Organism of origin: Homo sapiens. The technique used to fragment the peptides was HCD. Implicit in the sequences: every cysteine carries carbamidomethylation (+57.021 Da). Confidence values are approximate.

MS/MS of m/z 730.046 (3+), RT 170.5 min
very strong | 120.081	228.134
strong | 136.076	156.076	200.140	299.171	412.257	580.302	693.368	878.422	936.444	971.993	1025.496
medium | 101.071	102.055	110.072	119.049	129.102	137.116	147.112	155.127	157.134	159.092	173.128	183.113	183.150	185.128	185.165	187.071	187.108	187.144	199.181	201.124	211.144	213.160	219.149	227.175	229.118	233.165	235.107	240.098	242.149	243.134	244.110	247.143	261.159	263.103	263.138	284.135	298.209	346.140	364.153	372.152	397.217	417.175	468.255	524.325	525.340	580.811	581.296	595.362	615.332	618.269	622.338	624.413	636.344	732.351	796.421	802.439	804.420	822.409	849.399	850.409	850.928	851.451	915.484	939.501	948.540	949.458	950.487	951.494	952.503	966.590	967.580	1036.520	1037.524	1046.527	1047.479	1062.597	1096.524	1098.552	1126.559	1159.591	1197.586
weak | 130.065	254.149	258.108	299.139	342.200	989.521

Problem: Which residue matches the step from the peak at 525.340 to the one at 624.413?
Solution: Gap: 99.073 | Match: valine (V) | Residue mass: 99.068

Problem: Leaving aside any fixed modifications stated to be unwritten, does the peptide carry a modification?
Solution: No, there is none to report.

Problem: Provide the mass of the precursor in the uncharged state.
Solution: Result 2187.116 Da; calc: (m/z − 1.00728) × 3.

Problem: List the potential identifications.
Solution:
1) NLALLVGWEQQGGEGPAALGAH | 0.99

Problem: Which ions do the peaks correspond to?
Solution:
101.071 → imm(Q)
102.055 → imm(E)
110.072 → imm(H)
156.076 → y(1)
159.092 → imm(W)
200.140 → a(2)
228.134 → b(2)
242.149 → int. ALG
284.135 → y(3)
299.171 → b(3)
372.152 → int. QGGE
397.217 → y(4)
412.257 → b(4)
468.255 → y(5)
525.340 → b(5)
624.413 → b(6)
636.344 → y(7)
693.368 → y(8)
822.409 → y(9)
936.444 → y(11)
971.993 → y(20)-H2O(2+)
1037.524 → y(21)(2+)
1047.479 → y(12)-NH3

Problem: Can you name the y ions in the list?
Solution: y1, y3, y4, y5, y7, y8, y9, y11 and y21.

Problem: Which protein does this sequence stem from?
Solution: Integrator complex subunit 5 (INTS5, Q6P9B9), residues 577 to 598.

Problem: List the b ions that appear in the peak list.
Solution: b2, b3, b4, b5 and b6.

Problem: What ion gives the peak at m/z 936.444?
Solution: m/z 936.444, ion y(11), the last 11 residues (GGEGPAALGAH), charge 1+.